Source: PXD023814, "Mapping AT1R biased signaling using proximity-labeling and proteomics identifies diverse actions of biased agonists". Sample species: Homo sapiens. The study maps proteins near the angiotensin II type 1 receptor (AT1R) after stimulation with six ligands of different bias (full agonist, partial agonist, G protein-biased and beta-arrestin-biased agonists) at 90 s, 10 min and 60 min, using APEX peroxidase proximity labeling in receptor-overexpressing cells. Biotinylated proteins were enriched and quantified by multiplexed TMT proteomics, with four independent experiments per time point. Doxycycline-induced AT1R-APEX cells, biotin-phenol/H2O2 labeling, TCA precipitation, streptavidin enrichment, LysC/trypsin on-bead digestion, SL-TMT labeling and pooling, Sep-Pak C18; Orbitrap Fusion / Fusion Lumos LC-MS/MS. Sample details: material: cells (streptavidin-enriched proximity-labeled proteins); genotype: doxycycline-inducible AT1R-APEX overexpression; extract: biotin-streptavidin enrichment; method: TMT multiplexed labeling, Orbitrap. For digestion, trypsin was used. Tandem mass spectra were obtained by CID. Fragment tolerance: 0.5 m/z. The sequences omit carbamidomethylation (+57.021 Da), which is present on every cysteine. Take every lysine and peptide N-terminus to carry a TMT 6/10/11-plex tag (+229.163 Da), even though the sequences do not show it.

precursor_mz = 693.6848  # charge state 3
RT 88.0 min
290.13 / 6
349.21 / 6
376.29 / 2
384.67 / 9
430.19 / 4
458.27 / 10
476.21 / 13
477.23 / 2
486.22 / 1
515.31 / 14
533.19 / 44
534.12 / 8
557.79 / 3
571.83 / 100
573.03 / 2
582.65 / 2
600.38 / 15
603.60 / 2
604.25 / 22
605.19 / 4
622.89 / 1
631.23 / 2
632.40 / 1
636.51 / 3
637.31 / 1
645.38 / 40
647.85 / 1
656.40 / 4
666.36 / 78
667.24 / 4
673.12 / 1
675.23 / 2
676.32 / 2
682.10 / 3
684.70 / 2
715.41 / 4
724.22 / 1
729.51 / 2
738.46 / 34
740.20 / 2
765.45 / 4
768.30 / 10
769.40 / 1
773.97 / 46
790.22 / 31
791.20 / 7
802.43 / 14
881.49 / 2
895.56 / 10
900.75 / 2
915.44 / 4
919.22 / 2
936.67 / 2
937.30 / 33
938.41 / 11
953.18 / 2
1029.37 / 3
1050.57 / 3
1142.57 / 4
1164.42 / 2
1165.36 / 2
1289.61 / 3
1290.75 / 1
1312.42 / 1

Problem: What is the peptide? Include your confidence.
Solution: NAANPAFNLFWAGWDR
Posterior probability: 99%

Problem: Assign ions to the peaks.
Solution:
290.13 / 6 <y2+>
349.21 / 6 <?>
376.29 / 2 <?>
384.67 / 9 <b6++>
430.19 / 4 <?>
458.27 / 10 <?>
476.21 / 13 <y3+>
477.23 / 2 <y3+ 13C>
486.22 / 1 <b3+>
515.31 / 14 <b8++>
533.19 / 44 <y4+>
534.12 / 8 <y4+ 13C>
557.79 / 3 <?>
571.83 / 100 <b9++>
573.03 / 2 <?>
582.65 / 2 <?>
600.38 / 15 <b4+>
603.60 / 2 <?>
604.25 / 22 <y5+>
605.19 / 4 <y5+ 13C>
622.89 / 1 <?>
631.23 / 2 <?>
632.40 / 1 <?>
636.51 / 3 <b10-H2O++>
637.31 / 1 <?>
645.38 / 40 <b10++>
647.85 / 1 <?>
656.40 / 4 <y10++>
666.36 / 78 <?>
667.24 / 4 <?>
673.12 / 1 <?>
675.23 / 2 <?>
676.32 / 2 <?>
682.10 / 3 <?>
684.70 / 2 <?>
715.41 / 4 <?>
724.22 / 1 <?>
729.51 / 2 <b11-H2O++>
738.46 / 34 <b11++>
740.20 / 2 <?>
765.45 / 4 <?>
768.30 / 10 <b6+>
769.40 / 1 <b6+ 13C>
773.97 / 46 <b12++>
790.22 / 31 <y6+>
791.20 / 7 <y6+ 13C>
802.43 / 14 <b13++>
881.49 / 2 <?>
895.56 / 10 <b14++>
900.75 / 2 <?>
915.44 / 4 <b7+>
919.22 / 2 <?>
936.67 / 2 <?>
937.30 / 33 <y7+>
938.41 / 11 <y7+ 13C>
953.18 / 2 <?>
1029.37 / 3 <b8+>
1050.57 / 3 <y8+>
1142.57 / 4 <b9+>
1164.42 / 2 <y9+>
1165.36 / 2 <y9+ 13C>
1289.61 / 3 <b10+>
1290.75 / 1 <b10+ 13C>
1312.42 / 1 <?>

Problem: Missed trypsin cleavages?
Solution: Count: 0.

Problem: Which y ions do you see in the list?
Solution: y2, y3, y4, y5, y6, y7, y8, y9 and y10.